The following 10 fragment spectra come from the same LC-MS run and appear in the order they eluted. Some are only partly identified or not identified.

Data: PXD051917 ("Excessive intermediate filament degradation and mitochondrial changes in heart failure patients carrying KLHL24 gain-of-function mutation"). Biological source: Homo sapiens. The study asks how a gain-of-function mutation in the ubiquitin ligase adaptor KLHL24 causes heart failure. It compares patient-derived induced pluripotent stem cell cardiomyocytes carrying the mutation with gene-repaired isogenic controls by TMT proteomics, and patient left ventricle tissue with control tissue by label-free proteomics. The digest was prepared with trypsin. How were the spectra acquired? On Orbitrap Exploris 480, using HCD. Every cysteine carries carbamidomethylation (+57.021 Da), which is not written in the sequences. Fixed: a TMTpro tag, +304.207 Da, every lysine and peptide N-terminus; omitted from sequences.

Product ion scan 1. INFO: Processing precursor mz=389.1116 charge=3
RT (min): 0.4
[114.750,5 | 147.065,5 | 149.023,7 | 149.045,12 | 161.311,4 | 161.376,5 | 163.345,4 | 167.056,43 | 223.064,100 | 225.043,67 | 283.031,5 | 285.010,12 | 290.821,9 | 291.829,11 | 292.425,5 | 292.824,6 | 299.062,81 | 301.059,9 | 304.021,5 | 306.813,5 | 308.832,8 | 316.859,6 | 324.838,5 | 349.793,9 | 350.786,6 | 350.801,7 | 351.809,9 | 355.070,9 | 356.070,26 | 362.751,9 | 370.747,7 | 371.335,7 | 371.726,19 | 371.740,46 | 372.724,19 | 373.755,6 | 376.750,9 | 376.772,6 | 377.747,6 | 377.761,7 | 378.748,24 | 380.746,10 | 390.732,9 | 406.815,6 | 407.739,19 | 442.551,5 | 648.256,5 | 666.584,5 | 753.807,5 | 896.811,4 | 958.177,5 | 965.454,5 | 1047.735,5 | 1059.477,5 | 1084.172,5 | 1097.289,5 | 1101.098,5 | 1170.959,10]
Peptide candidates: not identified

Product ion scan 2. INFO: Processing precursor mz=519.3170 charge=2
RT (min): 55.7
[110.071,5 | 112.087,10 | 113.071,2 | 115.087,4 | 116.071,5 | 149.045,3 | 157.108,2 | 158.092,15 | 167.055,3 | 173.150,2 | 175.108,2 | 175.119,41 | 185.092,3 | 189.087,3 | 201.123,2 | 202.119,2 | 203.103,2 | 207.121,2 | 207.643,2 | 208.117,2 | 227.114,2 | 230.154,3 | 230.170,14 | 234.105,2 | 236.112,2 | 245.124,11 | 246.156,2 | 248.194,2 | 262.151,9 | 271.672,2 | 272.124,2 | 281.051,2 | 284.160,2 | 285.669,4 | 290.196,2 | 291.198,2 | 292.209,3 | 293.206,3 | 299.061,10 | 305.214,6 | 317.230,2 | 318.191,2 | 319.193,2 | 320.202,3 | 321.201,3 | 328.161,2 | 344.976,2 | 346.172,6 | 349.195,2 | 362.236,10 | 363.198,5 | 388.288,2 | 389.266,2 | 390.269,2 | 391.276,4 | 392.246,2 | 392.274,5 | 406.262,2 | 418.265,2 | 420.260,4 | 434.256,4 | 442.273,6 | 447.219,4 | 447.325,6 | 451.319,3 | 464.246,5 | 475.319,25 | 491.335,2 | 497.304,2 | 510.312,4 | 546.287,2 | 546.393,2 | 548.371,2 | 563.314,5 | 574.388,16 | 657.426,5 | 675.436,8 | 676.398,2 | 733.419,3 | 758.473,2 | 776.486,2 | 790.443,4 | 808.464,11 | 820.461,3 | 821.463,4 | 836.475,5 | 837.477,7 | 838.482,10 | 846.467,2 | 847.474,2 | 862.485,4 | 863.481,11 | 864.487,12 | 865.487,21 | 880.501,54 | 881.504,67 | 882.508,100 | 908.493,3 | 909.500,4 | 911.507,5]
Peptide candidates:
* GIVTTSR [0.95]
Modified residues: only the fixed ones
Annotation: R-NH3 immonium (112.087) | y1-H2O+ (157.108) | y1-NH3+ (158.092) | y1+ (175.119) | y2-NH3+ (245.124) | y2+ (262.151) | cleaved tag (305.214) | y3-NH3+ (346.172) | b1+ (362.236) | y3+ (363.198) | y4-NH3+ (447.219) | a2+ (447.325) | y4+ (464.246) | b2+ (475.319) | p-H2O++ (510.312) | y5-NH3+ (546.287) | a3+ (546.393) | y5+ (563.314) | b3+ (574.388) | b4-H2O+ (657.426) | b4+ (675.436) | y6+ (676.398) | b5-H2O+ (758.473) | b5+ (776.486)

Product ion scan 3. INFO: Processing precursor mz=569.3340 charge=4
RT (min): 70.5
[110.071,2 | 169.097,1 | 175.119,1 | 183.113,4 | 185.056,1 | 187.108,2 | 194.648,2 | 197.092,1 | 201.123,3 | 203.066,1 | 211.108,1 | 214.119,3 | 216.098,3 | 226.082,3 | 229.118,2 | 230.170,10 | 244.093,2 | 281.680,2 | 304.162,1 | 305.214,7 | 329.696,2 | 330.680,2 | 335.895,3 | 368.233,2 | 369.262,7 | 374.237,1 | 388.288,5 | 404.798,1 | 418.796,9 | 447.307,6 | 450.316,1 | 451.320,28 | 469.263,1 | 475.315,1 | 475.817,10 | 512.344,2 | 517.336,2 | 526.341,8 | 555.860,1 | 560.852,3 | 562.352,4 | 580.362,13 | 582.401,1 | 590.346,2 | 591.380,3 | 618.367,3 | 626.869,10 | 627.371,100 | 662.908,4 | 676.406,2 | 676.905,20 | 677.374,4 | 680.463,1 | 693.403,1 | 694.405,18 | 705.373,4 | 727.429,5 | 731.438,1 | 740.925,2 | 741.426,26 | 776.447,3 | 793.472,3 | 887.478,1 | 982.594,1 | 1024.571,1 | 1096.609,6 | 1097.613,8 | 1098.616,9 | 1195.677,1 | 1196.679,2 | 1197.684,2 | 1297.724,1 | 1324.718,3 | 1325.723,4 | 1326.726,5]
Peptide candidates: unknown

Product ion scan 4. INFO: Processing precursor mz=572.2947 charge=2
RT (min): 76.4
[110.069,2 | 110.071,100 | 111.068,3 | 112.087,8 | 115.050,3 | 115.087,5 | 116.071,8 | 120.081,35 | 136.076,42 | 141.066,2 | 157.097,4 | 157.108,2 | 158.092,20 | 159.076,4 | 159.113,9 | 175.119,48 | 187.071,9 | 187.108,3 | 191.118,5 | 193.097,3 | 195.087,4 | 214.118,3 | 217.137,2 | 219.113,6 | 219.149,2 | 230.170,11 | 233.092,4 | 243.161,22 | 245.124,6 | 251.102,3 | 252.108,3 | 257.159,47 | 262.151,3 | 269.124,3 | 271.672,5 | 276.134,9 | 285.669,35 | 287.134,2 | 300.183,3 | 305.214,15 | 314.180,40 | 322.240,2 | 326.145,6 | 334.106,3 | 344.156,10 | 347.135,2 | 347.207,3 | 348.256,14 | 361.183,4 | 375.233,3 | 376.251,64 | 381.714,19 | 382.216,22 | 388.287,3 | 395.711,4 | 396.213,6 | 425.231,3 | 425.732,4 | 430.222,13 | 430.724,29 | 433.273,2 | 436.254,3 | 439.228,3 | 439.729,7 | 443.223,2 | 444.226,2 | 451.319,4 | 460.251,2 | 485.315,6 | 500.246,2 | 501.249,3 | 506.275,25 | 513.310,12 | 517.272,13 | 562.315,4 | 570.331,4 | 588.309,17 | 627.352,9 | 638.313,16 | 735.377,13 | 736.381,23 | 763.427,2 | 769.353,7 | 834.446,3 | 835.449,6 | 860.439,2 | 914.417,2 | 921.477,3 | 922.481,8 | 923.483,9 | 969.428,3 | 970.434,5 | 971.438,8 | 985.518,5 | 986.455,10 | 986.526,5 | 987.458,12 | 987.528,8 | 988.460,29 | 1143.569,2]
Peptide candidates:
* MSDMLSR [0.20]
* M(+15.99)ADMLSR [0.20]
The fragments do not clearly separate these candidates.
Annotation (top candidate): R-NH3 immonium (112.087) | y1-H2O+ (157.108) | y1-NH3+ (158.092) | y1+ (175.119) | y2-NH3+ (245.124) | y2+ (262.151) | cleaved tag (305.214) | y3+ (375.233) | b1+ (436.254) | y4+ (506.275) | b3+ (638.313) | b4+ (769.353)

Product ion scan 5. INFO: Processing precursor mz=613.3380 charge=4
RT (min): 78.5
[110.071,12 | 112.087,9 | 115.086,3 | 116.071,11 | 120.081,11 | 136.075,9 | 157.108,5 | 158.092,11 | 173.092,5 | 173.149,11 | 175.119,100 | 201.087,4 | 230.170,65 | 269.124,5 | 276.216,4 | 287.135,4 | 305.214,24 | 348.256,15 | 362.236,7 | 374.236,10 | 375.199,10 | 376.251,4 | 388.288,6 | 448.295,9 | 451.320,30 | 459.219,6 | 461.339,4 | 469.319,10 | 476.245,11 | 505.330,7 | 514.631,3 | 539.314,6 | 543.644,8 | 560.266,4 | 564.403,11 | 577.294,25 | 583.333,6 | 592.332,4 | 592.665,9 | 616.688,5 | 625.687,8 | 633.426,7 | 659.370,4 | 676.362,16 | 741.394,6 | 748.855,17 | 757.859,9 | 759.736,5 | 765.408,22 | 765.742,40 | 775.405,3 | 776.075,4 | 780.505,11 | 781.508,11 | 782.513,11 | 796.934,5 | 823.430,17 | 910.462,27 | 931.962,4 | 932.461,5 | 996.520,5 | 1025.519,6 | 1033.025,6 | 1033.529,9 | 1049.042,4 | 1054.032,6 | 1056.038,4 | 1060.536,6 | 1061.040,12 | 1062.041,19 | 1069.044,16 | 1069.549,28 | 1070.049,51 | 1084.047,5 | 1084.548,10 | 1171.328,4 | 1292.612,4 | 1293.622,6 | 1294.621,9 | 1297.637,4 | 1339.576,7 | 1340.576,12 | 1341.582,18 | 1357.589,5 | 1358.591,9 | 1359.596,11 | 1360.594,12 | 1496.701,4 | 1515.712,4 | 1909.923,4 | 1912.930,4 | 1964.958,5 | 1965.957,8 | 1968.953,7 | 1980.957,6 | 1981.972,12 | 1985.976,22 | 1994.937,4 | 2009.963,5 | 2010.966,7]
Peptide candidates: unknown

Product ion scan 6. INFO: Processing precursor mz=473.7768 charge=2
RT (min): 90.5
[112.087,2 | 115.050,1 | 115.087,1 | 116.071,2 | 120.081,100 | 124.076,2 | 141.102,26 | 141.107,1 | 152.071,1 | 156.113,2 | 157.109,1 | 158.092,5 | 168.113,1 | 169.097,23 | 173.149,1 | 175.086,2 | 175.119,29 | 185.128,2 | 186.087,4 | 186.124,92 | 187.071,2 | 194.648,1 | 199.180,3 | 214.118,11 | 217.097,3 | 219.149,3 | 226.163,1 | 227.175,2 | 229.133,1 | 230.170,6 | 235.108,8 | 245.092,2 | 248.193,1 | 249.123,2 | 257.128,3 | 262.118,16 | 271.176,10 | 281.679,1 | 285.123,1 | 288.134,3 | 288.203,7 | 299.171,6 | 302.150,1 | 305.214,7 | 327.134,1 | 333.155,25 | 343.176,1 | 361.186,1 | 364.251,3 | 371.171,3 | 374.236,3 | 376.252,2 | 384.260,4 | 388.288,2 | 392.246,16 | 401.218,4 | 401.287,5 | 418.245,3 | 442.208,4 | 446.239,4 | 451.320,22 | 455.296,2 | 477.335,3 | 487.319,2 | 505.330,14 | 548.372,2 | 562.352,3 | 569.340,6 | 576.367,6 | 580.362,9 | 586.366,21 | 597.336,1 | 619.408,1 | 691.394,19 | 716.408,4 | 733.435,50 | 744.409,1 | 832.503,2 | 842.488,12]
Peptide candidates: no confident match

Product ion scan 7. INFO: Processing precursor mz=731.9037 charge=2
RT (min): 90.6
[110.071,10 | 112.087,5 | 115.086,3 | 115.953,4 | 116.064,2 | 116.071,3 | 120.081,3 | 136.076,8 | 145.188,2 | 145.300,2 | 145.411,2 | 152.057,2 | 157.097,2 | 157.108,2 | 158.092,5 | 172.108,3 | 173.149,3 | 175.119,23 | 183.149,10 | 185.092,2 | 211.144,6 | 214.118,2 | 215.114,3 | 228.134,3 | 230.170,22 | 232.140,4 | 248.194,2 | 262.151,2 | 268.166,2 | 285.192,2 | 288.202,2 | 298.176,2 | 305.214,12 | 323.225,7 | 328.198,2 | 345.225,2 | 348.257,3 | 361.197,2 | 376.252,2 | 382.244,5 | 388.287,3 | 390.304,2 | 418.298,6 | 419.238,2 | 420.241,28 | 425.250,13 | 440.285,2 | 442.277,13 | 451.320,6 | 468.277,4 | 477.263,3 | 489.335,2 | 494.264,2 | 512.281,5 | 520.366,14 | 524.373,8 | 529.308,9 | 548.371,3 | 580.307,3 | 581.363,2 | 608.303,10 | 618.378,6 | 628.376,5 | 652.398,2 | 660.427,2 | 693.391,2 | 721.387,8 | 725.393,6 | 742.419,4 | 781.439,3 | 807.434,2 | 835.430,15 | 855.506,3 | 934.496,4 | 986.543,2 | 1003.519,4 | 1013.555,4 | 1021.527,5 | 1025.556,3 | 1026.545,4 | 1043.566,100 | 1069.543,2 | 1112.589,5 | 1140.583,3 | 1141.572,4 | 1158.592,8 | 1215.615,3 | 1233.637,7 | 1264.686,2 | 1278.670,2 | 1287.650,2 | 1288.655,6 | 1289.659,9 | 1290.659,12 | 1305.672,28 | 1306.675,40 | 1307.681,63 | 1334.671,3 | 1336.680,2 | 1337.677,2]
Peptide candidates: unidentified

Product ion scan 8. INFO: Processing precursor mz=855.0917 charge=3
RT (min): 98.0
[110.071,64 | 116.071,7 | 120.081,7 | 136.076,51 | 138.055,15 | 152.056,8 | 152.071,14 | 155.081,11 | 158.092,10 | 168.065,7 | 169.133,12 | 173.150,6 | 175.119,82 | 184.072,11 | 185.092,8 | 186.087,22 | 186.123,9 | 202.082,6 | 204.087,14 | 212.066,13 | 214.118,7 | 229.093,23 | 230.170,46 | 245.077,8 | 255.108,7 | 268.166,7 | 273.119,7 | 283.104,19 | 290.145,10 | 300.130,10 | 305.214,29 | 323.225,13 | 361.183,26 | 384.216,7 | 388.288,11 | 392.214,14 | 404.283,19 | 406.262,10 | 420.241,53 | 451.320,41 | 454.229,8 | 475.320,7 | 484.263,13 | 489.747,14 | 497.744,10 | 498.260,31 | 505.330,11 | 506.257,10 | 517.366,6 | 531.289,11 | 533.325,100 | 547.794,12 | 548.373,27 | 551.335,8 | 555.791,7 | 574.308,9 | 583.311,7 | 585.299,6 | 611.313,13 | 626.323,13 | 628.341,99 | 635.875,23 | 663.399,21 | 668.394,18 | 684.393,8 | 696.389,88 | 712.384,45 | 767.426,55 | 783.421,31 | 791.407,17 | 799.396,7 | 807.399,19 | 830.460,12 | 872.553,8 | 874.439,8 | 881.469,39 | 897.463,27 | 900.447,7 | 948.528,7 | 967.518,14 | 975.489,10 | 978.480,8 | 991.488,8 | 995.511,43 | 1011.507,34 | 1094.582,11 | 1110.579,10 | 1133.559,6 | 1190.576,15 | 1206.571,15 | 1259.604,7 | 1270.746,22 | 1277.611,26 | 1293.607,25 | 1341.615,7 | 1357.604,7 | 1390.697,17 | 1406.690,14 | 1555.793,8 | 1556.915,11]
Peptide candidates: no reliable match

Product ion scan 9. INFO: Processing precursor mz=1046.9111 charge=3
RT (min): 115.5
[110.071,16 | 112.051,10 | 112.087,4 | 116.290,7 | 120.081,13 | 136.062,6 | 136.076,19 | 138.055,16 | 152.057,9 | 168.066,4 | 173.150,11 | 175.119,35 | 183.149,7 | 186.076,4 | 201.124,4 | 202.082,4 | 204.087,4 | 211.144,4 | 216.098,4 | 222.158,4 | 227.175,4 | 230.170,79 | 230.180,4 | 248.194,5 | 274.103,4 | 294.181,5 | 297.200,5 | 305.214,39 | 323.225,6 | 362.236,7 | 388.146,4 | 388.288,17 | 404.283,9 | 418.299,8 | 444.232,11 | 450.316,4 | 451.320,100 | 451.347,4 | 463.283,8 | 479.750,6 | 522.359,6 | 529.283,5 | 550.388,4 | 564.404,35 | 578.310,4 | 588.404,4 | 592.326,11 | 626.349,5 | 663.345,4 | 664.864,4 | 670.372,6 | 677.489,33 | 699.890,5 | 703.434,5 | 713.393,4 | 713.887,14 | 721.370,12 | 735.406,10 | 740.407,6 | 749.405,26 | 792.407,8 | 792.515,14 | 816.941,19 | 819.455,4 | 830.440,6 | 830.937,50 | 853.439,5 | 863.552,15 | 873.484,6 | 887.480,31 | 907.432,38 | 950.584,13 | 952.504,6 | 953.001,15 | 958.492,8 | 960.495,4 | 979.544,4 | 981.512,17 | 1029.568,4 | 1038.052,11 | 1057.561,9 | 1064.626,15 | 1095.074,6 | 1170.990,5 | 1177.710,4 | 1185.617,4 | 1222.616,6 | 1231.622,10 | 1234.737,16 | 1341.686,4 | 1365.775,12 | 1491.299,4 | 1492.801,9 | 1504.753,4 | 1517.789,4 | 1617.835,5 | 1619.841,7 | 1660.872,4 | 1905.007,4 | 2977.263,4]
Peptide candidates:
* EGELHRTDYVRIMQENVSLIK [0.90]
Modified residues: only the fixed ones
Annotation: H immonium (110.071) | R-NH3 immonium (112.087) | Y immonium (136.076) | cleaved tag (305.214) | y1+ (451.320) | a2+ (463.283) | y2+ (564.404) | a3+ (592.326) | y3+ (677.489) | b11++ (830.937) | b12++ (887.480) | b13++ (953.001) | b18-H2O++ (1222.616) | b18++ (1231.622) | y8+ (1234.737) | y9+ (1365.775) | b11+ (1660.872) | b13+ (1905.007)

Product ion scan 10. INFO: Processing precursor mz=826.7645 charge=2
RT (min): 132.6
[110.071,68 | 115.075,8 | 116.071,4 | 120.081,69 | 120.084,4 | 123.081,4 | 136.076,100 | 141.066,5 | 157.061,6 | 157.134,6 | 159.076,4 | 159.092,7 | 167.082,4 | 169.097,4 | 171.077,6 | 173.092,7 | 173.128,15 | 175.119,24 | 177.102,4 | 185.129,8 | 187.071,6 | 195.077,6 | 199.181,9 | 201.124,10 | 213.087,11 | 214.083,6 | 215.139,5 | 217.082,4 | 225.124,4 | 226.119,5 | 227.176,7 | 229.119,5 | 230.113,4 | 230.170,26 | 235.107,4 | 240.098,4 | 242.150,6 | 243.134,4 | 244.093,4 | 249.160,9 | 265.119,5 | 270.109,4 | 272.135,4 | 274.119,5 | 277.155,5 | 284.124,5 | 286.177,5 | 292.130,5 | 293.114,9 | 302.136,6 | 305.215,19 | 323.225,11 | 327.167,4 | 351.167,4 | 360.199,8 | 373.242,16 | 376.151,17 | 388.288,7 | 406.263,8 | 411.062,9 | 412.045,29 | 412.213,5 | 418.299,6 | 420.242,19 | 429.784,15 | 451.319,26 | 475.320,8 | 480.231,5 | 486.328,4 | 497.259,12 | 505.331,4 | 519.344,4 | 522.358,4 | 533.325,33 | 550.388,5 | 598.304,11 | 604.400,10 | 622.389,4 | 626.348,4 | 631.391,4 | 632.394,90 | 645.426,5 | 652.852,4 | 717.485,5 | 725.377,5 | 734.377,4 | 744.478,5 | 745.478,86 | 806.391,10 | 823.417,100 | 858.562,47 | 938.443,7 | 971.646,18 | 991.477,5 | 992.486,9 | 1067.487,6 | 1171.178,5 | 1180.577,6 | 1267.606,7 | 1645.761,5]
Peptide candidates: unknown
Several fragments fit a peptide of similar m/z: DLVILLYETALLSSGFSLEDPQTHANR/4 at m/z 827.44, with y1+ (175.119) | y3+ (360.199) | y4+ (497.259) | b2+ (533.325) | y5+ (598.304) | b3+ (632.394) | b4+ (745.478) | y7+ (823.417) | b5+ (858.562) | y8+ (938.443) | b6+ (971.646) | y9+ (1067.487) | y10+ (1180.577) | y11+ (1267.606) | y15+ (1645.761)